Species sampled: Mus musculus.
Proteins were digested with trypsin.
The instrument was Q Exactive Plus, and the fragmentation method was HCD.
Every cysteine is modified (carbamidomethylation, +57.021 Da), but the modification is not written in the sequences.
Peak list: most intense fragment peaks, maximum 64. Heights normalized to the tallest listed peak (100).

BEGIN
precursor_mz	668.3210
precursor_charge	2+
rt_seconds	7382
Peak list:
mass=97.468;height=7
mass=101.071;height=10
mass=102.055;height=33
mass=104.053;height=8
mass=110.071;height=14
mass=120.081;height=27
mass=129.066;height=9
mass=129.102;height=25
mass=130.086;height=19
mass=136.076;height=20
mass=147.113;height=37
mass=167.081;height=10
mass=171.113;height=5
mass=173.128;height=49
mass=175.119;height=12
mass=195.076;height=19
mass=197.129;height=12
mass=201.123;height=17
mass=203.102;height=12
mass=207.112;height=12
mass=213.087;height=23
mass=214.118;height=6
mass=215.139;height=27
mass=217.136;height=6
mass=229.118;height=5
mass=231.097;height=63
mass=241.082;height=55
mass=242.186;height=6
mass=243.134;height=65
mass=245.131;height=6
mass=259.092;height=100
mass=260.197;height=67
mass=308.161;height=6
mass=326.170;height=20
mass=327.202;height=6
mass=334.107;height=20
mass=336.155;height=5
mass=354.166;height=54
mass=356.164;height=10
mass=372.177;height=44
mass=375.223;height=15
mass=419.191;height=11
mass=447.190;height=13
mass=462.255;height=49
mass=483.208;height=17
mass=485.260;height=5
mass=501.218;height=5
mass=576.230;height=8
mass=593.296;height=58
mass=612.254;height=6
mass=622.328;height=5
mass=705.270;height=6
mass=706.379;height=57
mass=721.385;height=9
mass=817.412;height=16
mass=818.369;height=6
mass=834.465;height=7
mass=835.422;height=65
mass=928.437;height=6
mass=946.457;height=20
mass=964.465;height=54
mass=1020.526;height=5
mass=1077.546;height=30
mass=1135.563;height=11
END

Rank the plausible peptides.
EELEELMSDIK (near certain, 99%)

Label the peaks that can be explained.
  147.11 y1
  260.20 y2
  375.22 y3
  462.26 y4
  593.30 y5
  706.38 y6
  835.42 y7
  964.47 y8
  1077.55 y9
  259.09 b2
  372.18 b3
  501.22 b4
  129.10 y1-H2O
  130.09 y1-NH3
  242.19 y2-H2O
  817.41 y7-H2O
  946.46 y8-H2O
  241.08 b2-H2O
  354.17 b3-H2O
  483.21 b4-H2O
  612.25 b5-H2O
  102.06 a1
  231.10 a2
  201.12 int DI-CO
  215.14 int EL-CO
  217.14 int LM-CO
  229.12 int DI
  243.13 int EL
  245.13 int LM
  334.11 int MSD
  447.19 int LMSD
  485.26 int LEEL
  104.05 immonium M

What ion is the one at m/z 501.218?
That's b4 at m/z 501.218, in other words the first 4 residues (EELE), charge 1+.